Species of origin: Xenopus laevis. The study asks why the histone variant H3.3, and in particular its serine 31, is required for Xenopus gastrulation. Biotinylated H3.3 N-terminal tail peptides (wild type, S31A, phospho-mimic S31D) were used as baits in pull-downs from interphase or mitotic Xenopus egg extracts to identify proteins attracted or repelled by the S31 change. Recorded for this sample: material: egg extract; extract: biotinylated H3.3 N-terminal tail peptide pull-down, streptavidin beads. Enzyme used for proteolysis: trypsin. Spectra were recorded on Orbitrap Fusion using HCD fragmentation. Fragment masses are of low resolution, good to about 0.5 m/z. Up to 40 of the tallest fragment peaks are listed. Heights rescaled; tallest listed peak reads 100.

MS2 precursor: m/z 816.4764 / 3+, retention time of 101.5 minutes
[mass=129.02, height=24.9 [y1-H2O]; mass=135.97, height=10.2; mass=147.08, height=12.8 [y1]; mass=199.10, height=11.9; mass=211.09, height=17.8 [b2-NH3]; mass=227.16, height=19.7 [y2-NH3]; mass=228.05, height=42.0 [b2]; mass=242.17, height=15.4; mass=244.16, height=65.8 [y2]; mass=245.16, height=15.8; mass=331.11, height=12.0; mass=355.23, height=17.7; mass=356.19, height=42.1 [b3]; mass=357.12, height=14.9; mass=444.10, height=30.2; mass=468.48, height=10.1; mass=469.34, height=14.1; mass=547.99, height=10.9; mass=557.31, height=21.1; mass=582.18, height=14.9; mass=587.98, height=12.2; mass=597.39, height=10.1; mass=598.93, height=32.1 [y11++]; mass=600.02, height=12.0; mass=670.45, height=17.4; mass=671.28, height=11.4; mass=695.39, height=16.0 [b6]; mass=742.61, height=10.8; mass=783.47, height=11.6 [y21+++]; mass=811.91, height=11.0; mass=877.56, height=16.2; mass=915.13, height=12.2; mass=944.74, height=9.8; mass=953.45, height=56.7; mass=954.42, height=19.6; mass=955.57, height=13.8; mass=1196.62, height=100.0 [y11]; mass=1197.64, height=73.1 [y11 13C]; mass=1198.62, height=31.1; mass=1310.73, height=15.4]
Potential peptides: {"VQQILISDQLIPLIDASLKDPK": 0.90}
PTMs: none | Chemical formula: C111H191N27O34 | Calculated mass: 2446.4047 Da | Intensity explained: 50% | Cleavages seen: 7 of 21 | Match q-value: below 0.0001 | Neutral mass: 2446.407 Da | Residues the ladder does not order: S7-I11, P12-D20